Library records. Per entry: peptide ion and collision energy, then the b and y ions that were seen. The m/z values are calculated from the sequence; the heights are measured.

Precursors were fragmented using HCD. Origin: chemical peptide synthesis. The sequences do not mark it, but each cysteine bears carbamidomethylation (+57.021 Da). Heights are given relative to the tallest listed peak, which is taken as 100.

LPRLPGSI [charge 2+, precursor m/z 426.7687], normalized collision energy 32
132.102 54 y1
211.144 3 b2
219.134 24 y2
240.668 3 b4++
361.221 16 b7++
367.245 25 b3
370.227 13 y7++
373.208 11 y4
480.329 21 b4
634.404 44 b6
642.393 21 y6
721.436 55 b7
739.446 100 y7

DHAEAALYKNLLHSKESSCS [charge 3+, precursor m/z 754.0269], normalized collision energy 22
253.093 100 b2
1004.494 100 y18++

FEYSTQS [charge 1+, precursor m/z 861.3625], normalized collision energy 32
106.050 1 y1
234.108 21 y2
277.118 100 b2
335.156 8 y3
440.182 21 b3
527.214 5 b4
585.251 3 y5

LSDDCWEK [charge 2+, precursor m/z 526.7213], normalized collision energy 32
147.113 7 y1
201.123 19 b2
276.155 8 y2
462.235 11 y3
622.265 18 y4
737.292 21 y5
852.319 56 y6
939.351 100 y7

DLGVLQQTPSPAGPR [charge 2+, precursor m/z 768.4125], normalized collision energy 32
175.119 9 y1
229.118 32 b2
272.172 4 y2
286.140 100 b3
329.193 10 y3
385.208 50 b4
400.230 1 y4
497.283 16 y5
498.292 26 b5
584.315 3 y6
626.351 5 b6
681.368 83 y7
782.416 41 y8
855.457 3 b8
910.474 36 y9
1038.533 29 y10
1039.542 65 b10
1136.595 3 b11
1151.617 21 y11

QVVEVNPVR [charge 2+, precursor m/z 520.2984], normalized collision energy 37
175.119 18 y1
228.134 11 b2
274.187 1 y2
327.203 1 b3
371.240 24 y3
485.283 32 y4
584.352 46 y5
713.394 62 y6
812.462 100 y7
911.531 8 y8

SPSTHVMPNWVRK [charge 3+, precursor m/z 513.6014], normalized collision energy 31
147.113 5 y1
185.092 26 b2
255.619 5 b5++
272.124 3 b3
294.684 8 y4++
303.214 6 y2
305.153 21 b6++
351.706 2 y5++
370.673 11 b7++
373.172 1 b4
400.232 92 y6++
402.282 29 y3
419.200 5 b8++
465.753 18 y7++
476.221 2 b9++
510.231 25 b5
515.287 6 y8++
583.816 31 y9++
588.362 39 y4
609.299 47 b6
634.340 20 y10++
677.856 56 y11++
696.846 2 b12++
702.405 25 y5
726.382 19 y12++
740.340 32 b7
799.457 100 y6
930.498 26 y7
951.435 6 b9
1029.566 11 y8

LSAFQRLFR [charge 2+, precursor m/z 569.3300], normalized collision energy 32
175.119 100 y1
201.123 31 b2
272.160 11 b3
322.187 19 y2
352.198 4 b6++
360.219 3 y5++
419.229 5 b4
433.753 9 y6++
435.271 23 y3
469.272 22 y7++
512.788 35 y8++
591.373 3 y4
703.389 23 b6
719.431 6 y5
816.473 15 b7
866.500 5 y6
937.537 5 y7
963.541 50 b8

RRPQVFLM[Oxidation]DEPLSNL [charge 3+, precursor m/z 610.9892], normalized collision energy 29
132.102 7 y1
246.145 10 y2
333.177 6 y3
449.275 4 b7++
522.792 14 b8++
543.314 5 y5
580.306 45 b9++
644.827 100 b10++
693.353 5 b11++
749.895 34 b12++
793.411 16 b13++
850.433 19 b14++